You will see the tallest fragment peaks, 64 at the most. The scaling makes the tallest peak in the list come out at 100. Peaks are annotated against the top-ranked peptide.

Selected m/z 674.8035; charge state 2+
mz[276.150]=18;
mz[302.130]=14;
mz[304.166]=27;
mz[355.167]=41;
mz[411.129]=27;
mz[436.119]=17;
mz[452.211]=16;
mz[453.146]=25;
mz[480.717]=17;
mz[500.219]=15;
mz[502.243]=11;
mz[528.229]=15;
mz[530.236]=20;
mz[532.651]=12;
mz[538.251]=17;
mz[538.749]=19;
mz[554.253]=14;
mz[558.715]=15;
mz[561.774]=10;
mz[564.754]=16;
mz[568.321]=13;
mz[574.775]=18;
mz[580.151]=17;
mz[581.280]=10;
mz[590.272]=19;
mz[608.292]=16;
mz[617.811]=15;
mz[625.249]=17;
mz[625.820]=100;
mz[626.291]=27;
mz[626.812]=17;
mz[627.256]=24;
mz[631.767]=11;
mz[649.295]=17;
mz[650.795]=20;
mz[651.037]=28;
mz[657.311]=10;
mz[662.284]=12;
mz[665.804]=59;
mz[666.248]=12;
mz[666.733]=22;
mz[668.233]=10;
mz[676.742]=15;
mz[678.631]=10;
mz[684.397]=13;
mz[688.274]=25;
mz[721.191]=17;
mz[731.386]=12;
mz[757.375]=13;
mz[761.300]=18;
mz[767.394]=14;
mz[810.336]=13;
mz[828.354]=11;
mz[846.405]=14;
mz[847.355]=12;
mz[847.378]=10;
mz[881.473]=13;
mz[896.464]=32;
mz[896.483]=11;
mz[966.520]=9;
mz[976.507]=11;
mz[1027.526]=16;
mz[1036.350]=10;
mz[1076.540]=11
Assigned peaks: 276.150 (y(2)+), 355.167 (b(3)-H3PO4+), 436.119 (b(3)-NH3+), 453.146 (b(3)+), 502.243 (y(4)+), 528.229 (b(9)-H2O++), 625.820 (prec-H3PO4++), 665.804 (prec-H2O++), 847.378 (b(7)+), 896.464 (y(8)+)
Possible peptides:
- ERS(ph)PPLSPEEK (fairly high)
Monoisotopic mass: 1347.6072 Da; Intensity explained: 28%; Bonds covered: 3 of 10; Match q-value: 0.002; Source protein: Jouberin (AHI1, Q8N157); Protein positions: 1121-1131; Organism: Homo sapiens

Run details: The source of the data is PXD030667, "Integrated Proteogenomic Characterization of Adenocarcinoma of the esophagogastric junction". The sample was taken from Homo sapiens. Tissue ground in liquid nitrogen, Triton X-100 lysis, TCA precipitation, trypsin digestion; IMAC phosphopeptide enrichment for phosphoproteome; nanoElute nanoLC on 25 cm C18 column, timsTOF Pro in PASEF mode. The protease used was trypsin.